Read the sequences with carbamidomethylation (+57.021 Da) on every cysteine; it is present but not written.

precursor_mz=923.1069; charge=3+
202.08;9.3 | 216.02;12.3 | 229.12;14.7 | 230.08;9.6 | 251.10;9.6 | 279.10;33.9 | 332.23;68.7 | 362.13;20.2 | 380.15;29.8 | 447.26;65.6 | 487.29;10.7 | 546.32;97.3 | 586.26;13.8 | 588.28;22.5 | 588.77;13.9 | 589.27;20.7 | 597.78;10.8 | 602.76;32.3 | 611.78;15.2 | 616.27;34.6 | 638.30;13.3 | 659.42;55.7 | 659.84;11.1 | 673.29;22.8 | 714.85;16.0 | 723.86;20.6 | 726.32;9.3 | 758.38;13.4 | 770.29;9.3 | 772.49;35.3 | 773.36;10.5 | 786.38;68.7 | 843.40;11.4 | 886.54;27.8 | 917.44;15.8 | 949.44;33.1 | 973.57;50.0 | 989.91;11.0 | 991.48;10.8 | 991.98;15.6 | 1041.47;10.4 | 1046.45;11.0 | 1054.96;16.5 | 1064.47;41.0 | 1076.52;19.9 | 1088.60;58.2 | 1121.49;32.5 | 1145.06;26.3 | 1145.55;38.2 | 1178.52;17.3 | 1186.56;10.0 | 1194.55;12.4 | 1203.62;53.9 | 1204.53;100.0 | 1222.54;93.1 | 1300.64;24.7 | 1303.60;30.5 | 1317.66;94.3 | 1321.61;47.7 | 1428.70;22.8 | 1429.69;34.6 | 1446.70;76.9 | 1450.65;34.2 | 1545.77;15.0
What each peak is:
y(3): 332.23
y(4): 447.26
y(5): 546.32
y(7): 772.49
y(8): 886.54
y(9): 973.57
y(9)^2+: 487.29
y(10): 1088.60
y(11): 1203.62
y(12): 1317.66
y(13): 1446.70
y(13)^2+: 723.86
y(14): 1545.77
y(18)^2+: 991.48
y(20)^2+: 1076.52
y(21)^2+: 1145.06
b(2): 279.10
b(3): 380.15
b(5): 616.27
b(6): 673.29
b(7): 786.38
b(8): 949.44
b(9): 1064.47
b(10): 1121.49
b(11): 1222.54
b(11)^2+: 611.78
b(12): 1321.61
b(13): 1450.65
b(19)^2+: 1054.96
y(12)-NH3: 1300.64
y(13)-H2O: 1428.70
y(13)-NH3: 1429.69
y(13)-H2O^2+: 714.85
b(3)-H2O: 362.13
b(11)-H2O: 1204.53
b(11)-H2O^2+: 602.76
b(12)-H2O: 1303.60
b(18)-NH3^2+: 989.91
a(2): 251.10
a(5): 588.28
a(11): 1194.55
precursor-NH3^3+: 917.44
int(SN): 202.08
int(VE): 229.12
int(ND): 230.08
y(18)^2+ M+1: 991.98
Peptide call: YDTVHGIYDGTVENDDSNLIVDGKK
Posterior probability: 99%
Other contenders: nothing close
Mods: none | Precursor mass error: +0.2 ppm | Intensity explained: 85% | Species: Ectocarpus siliculosus | Observed mass: 2766.299 Da

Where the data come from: Species: Ectocarpus siliculosus. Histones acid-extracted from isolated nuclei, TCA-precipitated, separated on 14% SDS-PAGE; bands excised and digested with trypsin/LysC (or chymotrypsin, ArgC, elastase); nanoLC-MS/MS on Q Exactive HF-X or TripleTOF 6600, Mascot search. Protein digestion was performed with trypsin. Tandem mass spectra were obtained on Q Exactive HF-X by means of HCD fragmentation.